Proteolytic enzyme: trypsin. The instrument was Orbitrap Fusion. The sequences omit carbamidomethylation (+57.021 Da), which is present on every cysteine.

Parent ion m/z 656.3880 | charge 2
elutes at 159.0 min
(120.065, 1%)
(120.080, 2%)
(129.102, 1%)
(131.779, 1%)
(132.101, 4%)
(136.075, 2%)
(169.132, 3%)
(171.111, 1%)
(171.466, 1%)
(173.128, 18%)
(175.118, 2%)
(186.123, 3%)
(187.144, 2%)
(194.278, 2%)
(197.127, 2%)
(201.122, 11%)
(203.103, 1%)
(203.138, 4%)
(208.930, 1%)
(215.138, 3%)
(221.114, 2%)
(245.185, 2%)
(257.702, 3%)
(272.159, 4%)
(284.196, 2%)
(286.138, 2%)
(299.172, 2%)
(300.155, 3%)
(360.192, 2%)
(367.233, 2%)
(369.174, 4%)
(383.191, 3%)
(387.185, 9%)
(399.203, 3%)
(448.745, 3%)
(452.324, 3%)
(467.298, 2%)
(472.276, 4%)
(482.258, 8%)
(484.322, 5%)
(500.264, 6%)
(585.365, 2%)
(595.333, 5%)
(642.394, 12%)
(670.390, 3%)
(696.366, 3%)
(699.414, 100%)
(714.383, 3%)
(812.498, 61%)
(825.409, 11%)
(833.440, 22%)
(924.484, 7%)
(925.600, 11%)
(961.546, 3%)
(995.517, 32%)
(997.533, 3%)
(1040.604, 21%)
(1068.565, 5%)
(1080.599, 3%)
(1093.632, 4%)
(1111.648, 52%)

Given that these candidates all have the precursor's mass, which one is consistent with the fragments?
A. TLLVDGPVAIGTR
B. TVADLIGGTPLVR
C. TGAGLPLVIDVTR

Answer: B

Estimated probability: 99%
Fragment assignments: y1 = 175.118, y4 = 484.322, y5 = 585.365, y6 = 642.394, y7 = 699.414, y8 = 812.498, y10 = 1040.604, y11 = 1111.648, b2 = 201.122, b3 = 272.159, b4 = 387.185, b5 = 500.264, y4-NH3 = 467.298, y11-H2O = 1093.632, b4-H2O = 369.174, b5-H2O = 482.258, b6-H2O = 595.333, a2 = 173.128, a5 = 472.276, int. VA = 171.111, int. LIG = 284.196, int. VAD = 286.138, int. ADL = 300.155